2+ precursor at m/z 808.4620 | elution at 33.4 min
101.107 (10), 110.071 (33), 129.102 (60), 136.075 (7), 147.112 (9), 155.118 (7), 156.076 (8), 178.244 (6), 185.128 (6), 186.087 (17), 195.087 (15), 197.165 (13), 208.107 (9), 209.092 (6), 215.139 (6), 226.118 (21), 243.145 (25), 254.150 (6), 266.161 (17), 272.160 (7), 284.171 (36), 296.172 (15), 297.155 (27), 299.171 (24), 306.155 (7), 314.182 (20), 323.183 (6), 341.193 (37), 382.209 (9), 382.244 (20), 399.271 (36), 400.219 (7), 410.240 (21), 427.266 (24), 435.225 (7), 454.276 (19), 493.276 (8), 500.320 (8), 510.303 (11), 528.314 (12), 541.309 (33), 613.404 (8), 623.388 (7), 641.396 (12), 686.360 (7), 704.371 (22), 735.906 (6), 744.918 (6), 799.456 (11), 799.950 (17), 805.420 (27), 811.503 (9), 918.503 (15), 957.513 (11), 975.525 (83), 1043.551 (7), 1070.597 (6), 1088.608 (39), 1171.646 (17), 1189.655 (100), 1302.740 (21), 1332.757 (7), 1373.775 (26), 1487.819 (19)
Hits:
#1 KNAITLGLTYSLGHK, probability 0.99
Mods: none
Mass error: +0.1 ppm
Bond coverage: 14 of 14
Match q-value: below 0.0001
Observed mass: 1614.909 Da
Peak identities: {"y11+": 1189.655, "y9+": 975.525, "y1-H2O+": 129.102, "y10+": 1088.608, "y3+": 341.193, "y2+": 284.171, "a4+": 399.271, "y5+": 541.309, "imm(H)": 110.071, "b3-NH3+": 297.155, "y7+": 805.420, "y13+": 1373.775, "b2+": 243.145, "b4+": 427.266, "internal NAI": 299.171, "y6+": 704.371, "y12+": 1302.740, "b4-NH3+": 410.240, "b2-NH3+": 226.118, "b3+": 314.182, "y4+": 454.276, "y14+": 1487.819, "internal NA": 186.087, "y2-H2O+": 266.161, "parent-NH3++": 799.950, "y11-H2O+": 1171.646, "y8+": 918.503, "b3-H2O+": 296.172, "internal GH": 195.087, "b6+": 641.396, "b5+": 528.314, "parent-H2O++": 799.456, "b5-H2O+": 510.303, "y9-H2O+": 957.513, "a1+": 101.107, "y1+": 147.112, "b8+": 811.503, "a6+": 613.404, "a5+": 500.320, "internal GLTY": 435.225, "internal NAIT": 400.219, "y6-H2O+": 686.360, "internal TLG": 272.160, "b6-H2O+": 623.388, "imm(Y)": 136.075, "b13+": 1332.757, "y14-NH3++": 735.906, "internal IT": 215.139, "internal TLG-H2O": 254.150, "internal AI": 185.128, "y10-H2O+": 1070.597, "y3-H2O+": 323.183}

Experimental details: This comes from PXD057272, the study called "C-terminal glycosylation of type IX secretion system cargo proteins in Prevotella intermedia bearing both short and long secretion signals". Taxon: Prevotella intermedia ATCC 25611 = DSM 20706. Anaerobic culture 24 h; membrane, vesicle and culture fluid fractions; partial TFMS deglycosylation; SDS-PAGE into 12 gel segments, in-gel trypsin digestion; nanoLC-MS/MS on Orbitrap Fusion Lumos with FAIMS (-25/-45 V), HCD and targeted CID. Sample details: strain: ATCC 25611; medium: brain-heart infusion and tryptic soy broth with hemin, vitamin K and cysteine; time: 24 h growth. Protein digestion was performed with trypsin. The measurements were made on Orbitrap Fusion Lumos.